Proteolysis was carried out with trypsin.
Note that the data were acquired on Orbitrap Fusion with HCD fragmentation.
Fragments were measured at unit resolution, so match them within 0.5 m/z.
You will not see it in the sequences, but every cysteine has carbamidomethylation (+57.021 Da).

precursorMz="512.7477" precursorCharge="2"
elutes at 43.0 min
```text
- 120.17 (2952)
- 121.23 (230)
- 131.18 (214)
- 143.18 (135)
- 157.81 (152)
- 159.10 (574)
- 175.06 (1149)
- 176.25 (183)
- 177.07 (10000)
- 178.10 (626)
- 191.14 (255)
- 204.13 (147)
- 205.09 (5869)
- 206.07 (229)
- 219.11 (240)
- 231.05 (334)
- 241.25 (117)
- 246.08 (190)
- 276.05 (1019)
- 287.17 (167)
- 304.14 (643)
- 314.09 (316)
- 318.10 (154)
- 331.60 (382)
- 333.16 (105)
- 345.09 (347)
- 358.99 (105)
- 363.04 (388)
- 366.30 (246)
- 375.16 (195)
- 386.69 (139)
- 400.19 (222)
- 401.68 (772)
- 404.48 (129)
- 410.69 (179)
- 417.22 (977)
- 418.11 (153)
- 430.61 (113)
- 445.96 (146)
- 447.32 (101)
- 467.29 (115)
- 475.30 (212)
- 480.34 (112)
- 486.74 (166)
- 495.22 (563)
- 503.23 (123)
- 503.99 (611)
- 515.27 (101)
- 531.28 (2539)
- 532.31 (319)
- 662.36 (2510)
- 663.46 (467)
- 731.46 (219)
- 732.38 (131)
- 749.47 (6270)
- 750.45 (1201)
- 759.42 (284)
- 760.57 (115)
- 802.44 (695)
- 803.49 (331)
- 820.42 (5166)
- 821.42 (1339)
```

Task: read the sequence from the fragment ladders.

Precursor: m/z 512.7477; charge: 2+; neutral mass: 1023.481 Da.

y ladder from the C-terminus, baseline water + proton = 19.018:
y1 175.06: +156.04 = R
y2 304.14: +129.08 = E
y3 417.22: +113.08 = L/I
y4 531.28: +114.06 = N
y5 662.36: +131.08 = M
y6 749.47: +87.11 = S
y7 820.42: +70.95 = A
Gap between the last y ion and the whole peptide (MH+): 204.07 = tentatively F + G, or G + M(+15.99), order unknown

b-ion ladder, read starting at the N-terminus, from a single proton (1.007):
b2 205.09: +204.08 = tentatively F + G, or G + M(+15.99), order unknown
b3 276.05: +70.96 = A
b4 363.04: +86.99 = S

The steps fix [204.08]ASMNLER, where a mass stands for residues that they leave open. L = Leu or Ile.

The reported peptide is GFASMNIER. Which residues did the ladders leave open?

Gap 204.08 -> GF (204.090)
Peptide mass: 1023.481 Da (calculated).

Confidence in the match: 0.99
Fragment annotation:
* 120.17 = Imm-F
* 175.06 = y1
* 177.07 = a2
* 205.09 = b2
* 276.05 = b3
* 304.14 = y2
* 345.09 = b4-18
* 363.04 = b4
* 400.19 = y3-17
* 417.22 = y3
* 418.11 = y3+i
* 531.28 = y4
* 532.31 = y4+i
* 662.36 = y5
* 663.46 = y5+i
* 731.46 = y6-18
* 749.47 = y6
* 750.45 = y6+i
* 802.44 = y7-18
* 803.49 = y7-18+i
* 820.42 = y7
* 821.42 = y7+i